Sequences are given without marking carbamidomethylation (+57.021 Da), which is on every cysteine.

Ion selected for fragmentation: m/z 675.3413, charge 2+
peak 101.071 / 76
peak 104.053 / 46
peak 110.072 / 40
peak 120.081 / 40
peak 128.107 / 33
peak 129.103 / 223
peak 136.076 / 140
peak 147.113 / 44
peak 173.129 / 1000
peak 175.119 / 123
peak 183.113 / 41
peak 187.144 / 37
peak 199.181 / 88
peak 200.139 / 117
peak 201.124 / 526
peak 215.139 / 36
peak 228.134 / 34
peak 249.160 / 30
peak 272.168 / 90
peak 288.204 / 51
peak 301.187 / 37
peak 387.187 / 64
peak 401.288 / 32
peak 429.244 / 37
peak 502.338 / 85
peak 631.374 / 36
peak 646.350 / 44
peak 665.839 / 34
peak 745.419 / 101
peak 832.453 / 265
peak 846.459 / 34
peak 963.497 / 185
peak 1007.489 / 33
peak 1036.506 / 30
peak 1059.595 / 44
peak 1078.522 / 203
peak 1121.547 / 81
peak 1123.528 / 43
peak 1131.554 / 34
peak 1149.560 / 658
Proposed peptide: TVADMSNETILR
Chance of being right: 99%
Chemical formula: C55H96N16O21S
Calculated monoisotopic mass: 1348.6657 Da
Error: +1.8 ppm
Explained intensity: 72%
Bond coverage: 10 of 11
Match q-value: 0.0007
From protein: 4-hydroxy-tetrahydrodipicolinate synthase (dapA, A0AAW9D623)
Protein positions: 148-159
Species: Burkholderia thailandensis
Fragment ions:
peak 101.071 / 76 (?)
peak 104.053 / 46 (imm M)
peak 110.072 / 40 (?)
peak 120.081 / 40 (?)
peak 128.107 / 33 (?)
peak 129.103 / 223 (?)
peak 136.076 / 140 (?)
peak 147.113 / 44 (?)
peak 173.129 / 1000 (a2)
peak 175.119 / 123 (y1)
peak 183.113 / 41 (b2-H2O)
peak 187.144 / 37 (internal-TI-CO)
peak 199.181 / 88 (?)
peak 200.139 / 117 (?)
peak 201.124 / 526 (b2)
peak 215.139 / 36 (internal-TI)
peak 228.134 / 34 (?)
peak 249.160 / 30 (?)
peak 272.168 / 90 (?)
peak 288.204 / 51 (y2)
peak 301.187 / 37 (?)
peak 387.187 / 64 (b4)
peak 401.288 / 32 (y3)
peak 429.244 / 37 (?)
peak 502.338 / 85 (y4)
peak 631.374 / 36 (y5)
peak 646.350 / 44 (?)
peak 665.839 / 34 (?)
peak 745.419 / 101 (y6)
peak 832.453 / 265 (y7)
peak 846.459 / 34 (?)
peak 963.497 / 185 (y8)
peak 1007.489 / 33 (?)
peak 1036.506 / 30 (?)
peak 1059.595 / 44 (?)
peak 1078.522 / 203 (y9)
peak 1121.547 / 81 (?)
peak 1123.528 / 43 (?)
peak 1131.554 / 34 (y10-H2O)
peak 1149.560 / 658 (y10)

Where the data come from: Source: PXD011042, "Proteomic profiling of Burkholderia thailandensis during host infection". Species listed for the study: Homo sapiens and Burkholderia thailandensis. Recorded for this sample: extract: total lysate (input); fraction: gel band 9. The peptides come from proteins digested with trypsin. Analysis was carried out on Q Exactive.